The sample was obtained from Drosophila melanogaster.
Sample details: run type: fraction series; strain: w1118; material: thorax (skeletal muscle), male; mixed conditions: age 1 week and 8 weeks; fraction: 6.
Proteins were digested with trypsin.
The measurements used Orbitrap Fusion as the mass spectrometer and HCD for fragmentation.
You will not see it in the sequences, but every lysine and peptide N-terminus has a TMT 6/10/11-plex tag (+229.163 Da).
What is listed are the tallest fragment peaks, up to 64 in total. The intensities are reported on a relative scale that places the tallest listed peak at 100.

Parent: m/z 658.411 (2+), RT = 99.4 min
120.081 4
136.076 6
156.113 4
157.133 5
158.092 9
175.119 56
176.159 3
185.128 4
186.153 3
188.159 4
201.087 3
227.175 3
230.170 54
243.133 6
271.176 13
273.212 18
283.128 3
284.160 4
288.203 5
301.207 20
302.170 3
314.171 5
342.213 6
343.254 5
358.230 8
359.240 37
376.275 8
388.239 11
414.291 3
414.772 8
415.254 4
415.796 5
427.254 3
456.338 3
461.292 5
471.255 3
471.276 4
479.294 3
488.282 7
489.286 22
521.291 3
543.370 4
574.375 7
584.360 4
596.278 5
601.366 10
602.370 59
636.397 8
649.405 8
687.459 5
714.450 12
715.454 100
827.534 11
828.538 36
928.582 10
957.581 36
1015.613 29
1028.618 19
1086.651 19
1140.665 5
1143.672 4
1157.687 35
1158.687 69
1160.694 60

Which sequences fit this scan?
ASTLLIEALR, high, 99%

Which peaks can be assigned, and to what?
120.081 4 ?
136.076 6 ?
156.113 4 ?
157.133 5 internal AL-CO
158.092 9 y(1)-NH3
175.119 56 y(1)
176.159 3 ?
185.128 4 internal AL
186.153 3 ?
188.159 4 ?
201.087 3 internal EA
227.175 3 internal LL
230.170 54 tag ion
243.133 6 internal IE
271.176 13 y(2)-NH3
273.212 18 a(1)
283.128 3 ?
284.160 4 internal STL-H2O
288.203 5 y(2)
301.207 20 b(1)
302.170 3 internal STL
314.171 5 internal IEA
342.213 6 y(3)-NH3
343.254 5 ?
358.230 8 ?
359.240 37 y(3)
376.275 8 ?
388.239 11 b(2)
414.291 3 ?
414.772 8 ?
415.254 4 internal STLL
415.796 5 ?
427.254 3 internal LIEA
456.338 3 ?
461.292 5 a(3)
471.255 3 y(4)-NH3
471.276 4 b(3)-H2O
479.294 3 ?
488.282 7 y(4)
489.286 22 b(3)
521.291 3 ?
543.370 4 ?
574.375 7 a(4)
584.360 4 b(4)-H2O
596.278 5 ?
601.366 10 y(5)
602.370 59 b(4)
636.397 8 ?
649.405 8 precursor-H2O++
687.459 5 a(5)
714.450 12 y(6)
715.454 100 b(5)
827.534 11 y(7)
828.538 36 b(6)
928.582 10 y(8)
957.581 36 b(7)
1015.613 29 y(9)
1028.618 19 b(8)
1086.651 19 ?
1140.665 5 ?
1143.672 4 ?
1157.687 35 ?
1158.687 69 ?
1160.694 60 ?